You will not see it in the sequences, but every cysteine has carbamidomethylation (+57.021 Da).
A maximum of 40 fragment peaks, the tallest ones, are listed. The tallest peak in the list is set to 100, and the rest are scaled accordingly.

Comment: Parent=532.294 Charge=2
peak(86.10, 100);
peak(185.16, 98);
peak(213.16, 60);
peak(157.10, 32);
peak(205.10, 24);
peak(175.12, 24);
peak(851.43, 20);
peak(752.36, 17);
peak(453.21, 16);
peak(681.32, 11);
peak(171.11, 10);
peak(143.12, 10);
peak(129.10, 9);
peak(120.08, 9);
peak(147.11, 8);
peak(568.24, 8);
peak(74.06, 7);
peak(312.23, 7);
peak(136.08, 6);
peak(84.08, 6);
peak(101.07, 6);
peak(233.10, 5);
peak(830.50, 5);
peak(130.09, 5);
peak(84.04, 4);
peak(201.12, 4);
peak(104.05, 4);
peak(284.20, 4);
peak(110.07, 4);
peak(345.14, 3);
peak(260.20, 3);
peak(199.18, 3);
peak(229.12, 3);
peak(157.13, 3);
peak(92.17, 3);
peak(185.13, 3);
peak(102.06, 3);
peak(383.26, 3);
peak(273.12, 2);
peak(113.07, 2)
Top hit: VIVALDYDR - secure, 99%
Mods: none
Chemical formula: C48H78N12O15
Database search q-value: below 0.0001
Source protein: Orotidine 5'-phosphate decarboxylase (pyrF, B6EIY4)
Species: Aliivibrio salmonicida
Precursor neutral mass: 1062.573 Da
Residues whose order the peaks leave open: V1-I2, Y7-D8
Matched peaks: 86.10 -> immonium L/I, 185.16 -> a2, 213.16 -> b2, 175.12 -> y1, 851.43 -> y7, 752.36 -> y6, 453.21 -> y3, 681.32 -> y5, 171.11 -> VA internal, 143.12 -> VA-CO internal, 568.24 -> y4, 312.23 -> b3, 136.08 -> immonium Y, 201.12 -> LD-CO internal, 284.20 -> IVA internal, 229.12 -> LD internal, 157.13 -> AL-CO internal, 185.13 -> AL internal, 383.26 -> b4, 273.12 -> y2-NH3

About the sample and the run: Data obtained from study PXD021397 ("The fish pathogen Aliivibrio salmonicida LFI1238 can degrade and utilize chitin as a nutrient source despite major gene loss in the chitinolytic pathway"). The sample was taken from Aliivibrio salmonicida LFI1238. Cultures in minimal medium with 1% beta-chitin harvested at mid-exponential phase; supernatant, pellet and chitin-bound fractions; BugBuster lysis, TCA precipitation, short SDS-gel cleanup, in-gel trypsin digestion, C18 ZipTip; label-free LC-MS/MS on Q Exactive. The sample: strain: LFI1238; medium: minimal medium with 1% beta-chitin as sole carbon source; time: mid-exponential phase. The peptides result from digestion with trypsin. Instrument and fragmentation method: Q Exactive, HCD.